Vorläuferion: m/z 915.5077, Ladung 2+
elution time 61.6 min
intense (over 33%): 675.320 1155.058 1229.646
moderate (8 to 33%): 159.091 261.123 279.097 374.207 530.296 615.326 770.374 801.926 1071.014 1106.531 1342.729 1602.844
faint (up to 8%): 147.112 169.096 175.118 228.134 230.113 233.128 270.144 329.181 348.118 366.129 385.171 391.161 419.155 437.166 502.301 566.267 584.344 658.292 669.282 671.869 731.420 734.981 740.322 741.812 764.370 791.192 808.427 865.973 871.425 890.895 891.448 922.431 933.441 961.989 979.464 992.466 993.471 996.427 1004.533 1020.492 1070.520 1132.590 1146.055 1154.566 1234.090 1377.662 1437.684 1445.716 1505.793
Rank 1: VKPYLPQIC(+57.02)GTVLWR [0.99]
Calculated mass: 1829.0022 Da | Matched intensity: 48% | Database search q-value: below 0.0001 | Protein match: Splicing factor 3B subunit 1 (SF3B1, O75533) | Species: Homo sapiens | Precursor neutral mass: 1829.001 Da
Labelled peaks:
- imm(W), 159.091
- y1, 175.118
- PY-CO internal, 233.128
- PY internal, 261.123
- PYL internal, 374.207
- KPYL internal, 502.301
- b5-NH3, 584.344
- y10(2+), 615.326
- y11(2+), 671.869
- y6, 731.420
- y13(2+), 801.926
- y14(2+), 865.973
- y7, 891.448
- y8, 1004.533
- y9, 1132.590
- y10, 1229.646
- y11, 1342.729
- y12, 1505.793
- y13, 1602.844

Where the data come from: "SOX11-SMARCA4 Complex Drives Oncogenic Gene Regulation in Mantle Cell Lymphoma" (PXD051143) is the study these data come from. Species of origin: Homo sapiens. Sample conditions: strain: JVM2; material: nuclear protein extract; genotype: BioID2-SOX11 fusion; treatment: doxycycline 0.1 ug/mL and biotin 50 uM; time: 24 h; extract: streptavidin pull-down of biotinylated proteins. For digestion, trypsin was used. The fragmentation method was HCD, and the measurements were made on Orbitrap Fusion Lumos.